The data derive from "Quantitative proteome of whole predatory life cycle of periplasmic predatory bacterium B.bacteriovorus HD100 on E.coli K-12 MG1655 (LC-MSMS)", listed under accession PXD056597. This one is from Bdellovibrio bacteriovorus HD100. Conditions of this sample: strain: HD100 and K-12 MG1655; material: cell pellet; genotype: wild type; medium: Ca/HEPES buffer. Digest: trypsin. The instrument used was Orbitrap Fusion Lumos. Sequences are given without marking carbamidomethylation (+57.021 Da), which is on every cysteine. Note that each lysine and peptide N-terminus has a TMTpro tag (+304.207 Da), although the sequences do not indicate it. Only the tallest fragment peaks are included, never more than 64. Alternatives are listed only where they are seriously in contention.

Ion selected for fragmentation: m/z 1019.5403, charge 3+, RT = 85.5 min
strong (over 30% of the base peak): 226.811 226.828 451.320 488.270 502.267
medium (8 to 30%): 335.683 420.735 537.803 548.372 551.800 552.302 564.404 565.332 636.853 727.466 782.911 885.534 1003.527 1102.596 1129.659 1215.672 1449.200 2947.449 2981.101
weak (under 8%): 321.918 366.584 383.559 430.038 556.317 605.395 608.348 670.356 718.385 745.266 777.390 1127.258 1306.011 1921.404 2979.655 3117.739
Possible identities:
#1 NHNLGYVLGYEYAEPFGTYLK | 99%
Molecular formula: C132[13C]14H212N28[15N]4O39
Monoisotopic mass: 3055.5941 Da
Error: +1.6 ppm
Intensity explained: 48%
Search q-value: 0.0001
Stretches of unproven order: N1-H2, L4-G5, Y12-E14, P15-F16, G17-T18
Fragment assignments: {"451.32": "y1", "564.40": "y2", "727.47": "y3", "885.53": "y5", "1129.66": "y7", "565.33": "y7 2+", "556.32": "b2", "670.36": "b3", "335.68": "b3 2+", "420.74": "b5 2+", "1003.53": "b6", "502.27": "b6 2+", "1102.60": "b7", "551.80": "b7 2+", "1215.67": "b8", "608.35": "b8 2+", "636.85": "b9 2+", "718.39": "b10 2+", "782.91": "b11 2+", "552.30": "b7 2+ iso1"}